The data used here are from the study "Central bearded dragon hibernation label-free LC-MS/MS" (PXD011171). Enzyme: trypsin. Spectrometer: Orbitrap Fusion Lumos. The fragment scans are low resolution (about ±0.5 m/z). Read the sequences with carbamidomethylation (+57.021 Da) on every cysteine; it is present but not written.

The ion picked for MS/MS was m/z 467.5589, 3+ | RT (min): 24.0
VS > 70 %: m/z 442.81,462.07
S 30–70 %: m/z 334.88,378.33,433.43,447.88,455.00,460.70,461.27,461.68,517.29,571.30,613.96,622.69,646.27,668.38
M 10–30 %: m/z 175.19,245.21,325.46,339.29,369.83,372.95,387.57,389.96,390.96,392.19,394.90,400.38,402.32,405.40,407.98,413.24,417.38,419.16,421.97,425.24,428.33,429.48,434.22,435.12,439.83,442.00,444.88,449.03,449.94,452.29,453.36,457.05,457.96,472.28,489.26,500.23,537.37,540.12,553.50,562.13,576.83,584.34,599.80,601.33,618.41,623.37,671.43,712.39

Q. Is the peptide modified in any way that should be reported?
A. No modifications to list.

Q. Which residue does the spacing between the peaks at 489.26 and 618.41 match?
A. The spacing of 129.15 matches glutamate (E), whose residue mass is 129.04.

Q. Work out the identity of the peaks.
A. 442.81 (y7^2); 517.29 (b5); 378.33 (y6^2); 646.27 (b6); 622.69 (y11^2); 613.96 (b11^2); 392.19 (b7^2); 402.32 (b4); 618.41 (y5); 175.19 (y1); 489.26 (y4); 500.23 (y8^2 or b5-NH3)

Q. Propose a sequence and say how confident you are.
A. RGTSDEHEASRR
P(correct): 0.99

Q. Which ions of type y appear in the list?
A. y1, y4, y5, y6, y7 and y11.

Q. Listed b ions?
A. b4, b5, b6, b7 and b11.

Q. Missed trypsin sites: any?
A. Yes: after R1 and R11 (2 in all).